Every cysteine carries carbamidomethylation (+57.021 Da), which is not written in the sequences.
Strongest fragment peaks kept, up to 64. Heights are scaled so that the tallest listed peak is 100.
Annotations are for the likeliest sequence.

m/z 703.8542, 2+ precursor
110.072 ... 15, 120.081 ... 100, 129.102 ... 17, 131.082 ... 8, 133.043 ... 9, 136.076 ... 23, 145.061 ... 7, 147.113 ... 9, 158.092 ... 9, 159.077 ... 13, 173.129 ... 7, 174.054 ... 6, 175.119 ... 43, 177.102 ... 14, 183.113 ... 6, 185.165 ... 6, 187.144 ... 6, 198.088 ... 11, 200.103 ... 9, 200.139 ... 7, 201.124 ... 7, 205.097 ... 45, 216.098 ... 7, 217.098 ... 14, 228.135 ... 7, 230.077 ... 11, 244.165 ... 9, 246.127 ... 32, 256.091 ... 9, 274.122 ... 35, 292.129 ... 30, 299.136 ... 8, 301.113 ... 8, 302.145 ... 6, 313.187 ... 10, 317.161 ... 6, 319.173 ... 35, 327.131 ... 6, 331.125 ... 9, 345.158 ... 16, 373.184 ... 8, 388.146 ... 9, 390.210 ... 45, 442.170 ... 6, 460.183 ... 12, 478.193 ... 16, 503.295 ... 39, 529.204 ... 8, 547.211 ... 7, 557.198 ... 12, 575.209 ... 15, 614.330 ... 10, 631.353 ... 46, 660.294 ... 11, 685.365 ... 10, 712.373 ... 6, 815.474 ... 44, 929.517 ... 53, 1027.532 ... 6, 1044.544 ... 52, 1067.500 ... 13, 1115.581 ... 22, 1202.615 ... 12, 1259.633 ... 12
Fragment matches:
- y1 +R, 175.119
- y3 +GS, 319.173
- y4 +A, 390.210
- y5 +L, 503.295
- y6 +Q, 631.353
- y8 +IA, 815.474
- y9 +N, 929.517
- y10 +D, 1044.544
- y11 +A, 1115.581
- y12 +S, 1202.615
- y13 +G, 1259.633
- b2 +FG, 205.097
- b3 +S, 292.129
- b5 +AD, 478.193
- y1-NH3, 158.092
- y3-NH3, 302.145
- y4-NH3, 373.184
- y6-NH3, 614.330
- y7-NH3, 685.365
- b3-H2O, 274.122
- b4-H2O, 345.158
- b5-H2O, 460.183
- b6-NH3, 575.209
- a2, 177.102
- internal SA-CO, 131.082
- internal GS, 145.061
- internal SA, 159.077
- internal GSA-H2O, 198.088
- internal AQ, 200.103
- internal NI-CO, 200.139
- internal GSA, 216.098
- internal NI, 228.135
- internal DN, 230.077
- internal ADN, 301.113
- internal IAQ, 313.187
- internal GSAD, 331.125
- internal SADN, 388.146
- Imm-F, 120.081
Assignment: FGSADNIAQLAGSR (0.99)
Intensity explained: 76%
Bonds covered: 11 of 13
Protein match: Transmembrane and coiled-coil domains protein 2 isoform X4 (LOC113498096, A0A7E5VZN0)
Protein's organism: Trichoplusia ni
Observed mass: 1405.694 Da

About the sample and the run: The study covers Spodoptera frugiperda and Trichoplusia ni. Sample conditions: strain: Sf21; material: cells; extract: tryptic peptides, high pH reversed-phase prefractionated; method: MaxQuant Andromeda peak list, HCD FTMS. Enzyme used for proteolysis: trypsin. Fragment peaks have been charge-reduced to 1+ wherever their charge could be determined.